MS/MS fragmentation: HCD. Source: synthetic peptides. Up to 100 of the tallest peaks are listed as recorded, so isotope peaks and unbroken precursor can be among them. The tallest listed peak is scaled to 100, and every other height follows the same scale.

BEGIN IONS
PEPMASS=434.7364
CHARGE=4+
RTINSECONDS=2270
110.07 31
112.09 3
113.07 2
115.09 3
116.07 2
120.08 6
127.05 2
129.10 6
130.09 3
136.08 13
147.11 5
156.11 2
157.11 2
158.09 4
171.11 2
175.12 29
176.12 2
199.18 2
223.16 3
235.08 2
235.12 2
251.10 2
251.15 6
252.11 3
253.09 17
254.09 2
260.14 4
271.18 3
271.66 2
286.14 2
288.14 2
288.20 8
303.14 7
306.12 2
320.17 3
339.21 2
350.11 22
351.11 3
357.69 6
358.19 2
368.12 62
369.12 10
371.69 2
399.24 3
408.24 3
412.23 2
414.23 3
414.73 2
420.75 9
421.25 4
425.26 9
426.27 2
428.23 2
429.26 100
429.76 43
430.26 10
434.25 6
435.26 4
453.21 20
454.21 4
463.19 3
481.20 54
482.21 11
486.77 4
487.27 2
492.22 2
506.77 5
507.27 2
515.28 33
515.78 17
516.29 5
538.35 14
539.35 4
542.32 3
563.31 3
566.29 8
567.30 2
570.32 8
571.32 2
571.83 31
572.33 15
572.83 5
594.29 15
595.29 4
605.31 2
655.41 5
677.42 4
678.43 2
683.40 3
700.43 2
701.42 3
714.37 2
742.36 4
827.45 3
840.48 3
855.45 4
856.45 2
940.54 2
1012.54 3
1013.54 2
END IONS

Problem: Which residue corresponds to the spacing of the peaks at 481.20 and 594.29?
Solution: Here the gap is 113.09, a match for leucine or isoleucine (L/I) with its residue mass of 113.08.

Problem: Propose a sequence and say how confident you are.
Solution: HDDLLLGDYRLHLR
Posterior probability: 0.99
Other candidates: none

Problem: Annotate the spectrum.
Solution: 110.07 (immonium H); 112.09 (immonium R-NH3); 127.05 (b2 2+); 136.08 (immonium Y); 157.11 (y1-H2O); 158.09 (y1-NH3); 171.11 (int LG); 175.12 (y1); 176.12 (y1 isotope); 223.16 (int LH-CO); 235.08 (b2-H2O); 251.15 (int LH); 253.09 (b2); 254.09 (b2 isotope); 271.18 (y2-NH3); 286.14 (int LGD); 288.20 (y2); 320.17 (int YR); 339.21 (y5-NH3 2+); 350.11 (b3-H2O); 351.11 (b3-H2O isotope); 368.12 (b3); 369.12 (b3 isotope); 408.24 (y3-NH3); 420.75 (y6-NH3 2+); 421.25 (y6-NH3 2+ isotope); 425.26 (y3); 426.27 (y3 isotope); 429.26 (y6 2+); 429.76 (y6 2+ isotope); 430.26 (y6 2+ 2nd isotope); 453.21 (a4); 454.21 (a4 isotope); 463.19 (b4-H2O); 481.20 (b4); 482.21 (b4 isotope); 486.77 (y7 2+); 487.27 (y7 2+ isotope); 492.22 (int GDYR); 506.77 (y8-NH3 2+); 507.27 (y8-NH3 2+ isotope); 515.28 (y8 2+); 515.78 (y8 2+ isotope); 516.29 (y8 2+ 2nd isotope); 538.35 (y4); 539.35 (y4 isotope); 563.31 (y9-NH3 2+); 566.29 (a5); 567.30 (a5 isotope); 570.32 (int YRLH); 571.32 (int YRLH isotope); 571.83 (y9 2+); 572.33 (y9 2+ isotope); 572.83 (y9 2+ 2nd isotope); 594.29 (b5); 595.29 (b5 isotope); 677.42 (y5-NH3); 678.43 (y5-NH3 isotope); 840.48 (y6-NH3); 1012.54 (y8-NH3); 1013.54 (y8-NH3 isotope)

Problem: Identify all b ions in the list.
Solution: b2, b3, b4 and b5.

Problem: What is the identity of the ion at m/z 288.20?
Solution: Ion: y2. m/z: 288.20. Corresponds to the last 2 residues (LR), charge 1+.

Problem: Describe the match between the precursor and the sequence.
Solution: Against the calculated m/z of 434.7364, the error is 0.0 ppm.

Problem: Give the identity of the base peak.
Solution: Identity of m/z 429.26: y6 2+ - the last 6 residues (YRLHLR), charge 2+.